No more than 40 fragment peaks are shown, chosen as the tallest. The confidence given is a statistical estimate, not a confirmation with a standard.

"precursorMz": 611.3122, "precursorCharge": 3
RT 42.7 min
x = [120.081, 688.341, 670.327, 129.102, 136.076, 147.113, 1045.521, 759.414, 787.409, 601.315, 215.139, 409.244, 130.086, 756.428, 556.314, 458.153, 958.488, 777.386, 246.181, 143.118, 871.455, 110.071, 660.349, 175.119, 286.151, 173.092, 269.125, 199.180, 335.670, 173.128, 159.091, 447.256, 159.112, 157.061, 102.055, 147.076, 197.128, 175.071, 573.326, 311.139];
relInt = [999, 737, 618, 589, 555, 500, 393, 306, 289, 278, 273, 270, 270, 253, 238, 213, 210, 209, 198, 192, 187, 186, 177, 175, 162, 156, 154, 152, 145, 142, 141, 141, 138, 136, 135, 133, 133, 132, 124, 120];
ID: ERPAFSVSSDSLFYVK, probability 99%
PTMs: none
Formula: C84H126N20O26
Theoretical neutral mass: 1830.9152 Da
Mass error: -0.2 ppm
Cleavages seen: 11 of 15
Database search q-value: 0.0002
Interpreted peaks: 120.081 [imm F], 688.341 [b6], 670.327 [b6-H2O], 129.102 [y1-H2O], 136.076 [imm Y], 147.113 [y1], 1045.521 [y9], 759.414 [a7], 787.409 [b7], 601.315 [b5], 409.244 [y3], 130.086 [y1-NH3], 756.428 [y6], 556.314 [y4], 958.488 [y8], 246.181 [y2], 871.455 [y7], 660.349 [a6], 286.151 [b2], 269.125 [b2-NH3], 335.670 [b6-H2O++], 157.061 [int(SS-H2O)], 102.055 [a1], 147.076 [int(SS-CO)], 175.071 [int(SS)], 311.139 [int(FY)]

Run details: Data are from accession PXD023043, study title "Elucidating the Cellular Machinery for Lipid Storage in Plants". The sample was taken from Nicotiana benthamiana. The peptides result from digestion with trypsin. Note that the instrument was Q Exactive.